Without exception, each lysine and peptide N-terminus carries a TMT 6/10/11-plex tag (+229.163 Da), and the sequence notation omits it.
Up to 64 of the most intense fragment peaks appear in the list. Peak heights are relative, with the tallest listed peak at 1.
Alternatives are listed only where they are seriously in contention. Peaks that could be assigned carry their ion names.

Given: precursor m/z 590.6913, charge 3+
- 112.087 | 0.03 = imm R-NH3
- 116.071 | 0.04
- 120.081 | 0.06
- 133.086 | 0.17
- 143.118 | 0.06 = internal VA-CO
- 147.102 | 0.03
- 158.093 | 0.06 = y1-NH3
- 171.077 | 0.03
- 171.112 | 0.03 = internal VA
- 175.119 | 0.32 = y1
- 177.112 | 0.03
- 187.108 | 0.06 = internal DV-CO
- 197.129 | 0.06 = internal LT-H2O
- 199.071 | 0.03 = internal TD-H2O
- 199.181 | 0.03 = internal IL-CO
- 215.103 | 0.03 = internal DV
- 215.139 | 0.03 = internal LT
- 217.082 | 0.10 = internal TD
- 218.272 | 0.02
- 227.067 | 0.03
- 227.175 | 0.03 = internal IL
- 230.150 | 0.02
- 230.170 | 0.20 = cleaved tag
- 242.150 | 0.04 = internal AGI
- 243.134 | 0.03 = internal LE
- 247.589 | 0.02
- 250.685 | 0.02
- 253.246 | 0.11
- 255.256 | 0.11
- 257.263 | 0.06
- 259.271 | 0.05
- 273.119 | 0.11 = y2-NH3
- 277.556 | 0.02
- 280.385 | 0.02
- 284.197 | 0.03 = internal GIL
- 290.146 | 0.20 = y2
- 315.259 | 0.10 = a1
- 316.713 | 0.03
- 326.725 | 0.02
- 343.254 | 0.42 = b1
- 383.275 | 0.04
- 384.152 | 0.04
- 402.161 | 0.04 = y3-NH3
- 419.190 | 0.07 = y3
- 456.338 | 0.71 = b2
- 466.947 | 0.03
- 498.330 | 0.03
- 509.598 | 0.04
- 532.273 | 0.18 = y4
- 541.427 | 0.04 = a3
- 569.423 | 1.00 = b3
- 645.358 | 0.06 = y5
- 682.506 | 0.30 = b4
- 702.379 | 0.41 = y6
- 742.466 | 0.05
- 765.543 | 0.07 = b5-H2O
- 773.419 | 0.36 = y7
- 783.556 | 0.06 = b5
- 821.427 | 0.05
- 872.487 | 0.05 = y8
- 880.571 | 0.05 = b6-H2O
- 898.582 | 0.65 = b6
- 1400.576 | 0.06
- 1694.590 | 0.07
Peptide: LILLTDVAGILEDR - 99%
Modified residues: only the fixed ones
Formula: C77[13C]4H141N18[15N]O24
Precursor error: +1.1 ppm
Bonds covered: 13 of 13
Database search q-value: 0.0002
Source protein: acetylglutamate kinase (KIW84_050929, A0A9D5AD54)
Residues: 255-268
Organism: Pisum sativum
Measured neutral mass: 1769.052 Da
Order not shown by the fragments: none

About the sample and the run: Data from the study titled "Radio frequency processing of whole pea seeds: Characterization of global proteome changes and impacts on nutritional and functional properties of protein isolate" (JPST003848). The sample derives from Lathyrus oleraceus subsp. oleraceus. The sample: material: seed protein isolate. Protein digestion was performed with trypsin. Instrument of acquisition: Q Exactive.